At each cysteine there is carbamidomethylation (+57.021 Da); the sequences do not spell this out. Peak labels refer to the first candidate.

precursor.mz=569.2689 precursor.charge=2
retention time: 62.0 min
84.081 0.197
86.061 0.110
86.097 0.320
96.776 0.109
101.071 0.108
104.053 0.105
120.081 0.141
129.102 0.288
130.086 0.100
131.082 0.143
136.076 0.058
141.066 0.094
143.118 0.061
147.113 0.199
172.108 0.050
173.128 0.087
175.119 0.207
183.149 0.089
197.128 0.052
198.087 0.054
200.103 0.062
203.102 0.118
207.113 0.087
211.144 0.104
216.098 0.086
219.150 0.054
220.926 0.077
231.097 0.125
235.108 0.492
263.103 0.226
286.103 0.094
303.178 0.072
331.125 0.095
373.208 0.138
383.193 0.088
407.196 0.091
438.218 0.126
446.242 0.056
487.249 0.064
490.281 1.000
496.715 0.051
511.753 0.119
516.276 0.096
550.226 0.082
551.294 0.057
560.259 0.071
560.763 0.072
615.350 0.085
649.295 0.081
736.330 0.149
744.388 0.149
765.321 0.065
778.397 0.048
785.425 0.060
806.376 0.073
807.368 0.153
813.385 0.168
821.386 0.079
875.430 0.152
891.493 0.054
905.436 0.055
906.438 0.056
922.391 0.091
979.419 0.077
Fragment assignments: 84.081 K-NH3 immonium, 104.053 M immonium, 120.081 F immonium, 129.102 y1-H2O, 130.086 y1-NH3, 147.113 y1, 235.108 a2, 263.103 b2, 373.208 y3, 438.218 y7++, 487.249 y4, 511.753 y8++, 560.259 parent-H2O++, 560.763 parent-H2O++ 13C, 615.350 y5, 744.388 y6, 765.321 b6, 875.430 y7
Sequences that fit:
  DFMEKNPEK | secure
Mods: none; Explained intensity: 35%; Bond coverage: 7 of 8; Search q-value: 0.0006; Precursor neutral mass: 1136.523 Da; Order taken from the database: P7-E8

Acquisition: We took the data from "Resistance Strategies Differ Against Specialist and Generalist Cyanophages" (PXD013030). Recorded for this sample: organism: Synechococcus; treatment: cyanophage infection. Digest: trypsin. Recorded with HCD fragmentation (instrument: Q Exactive).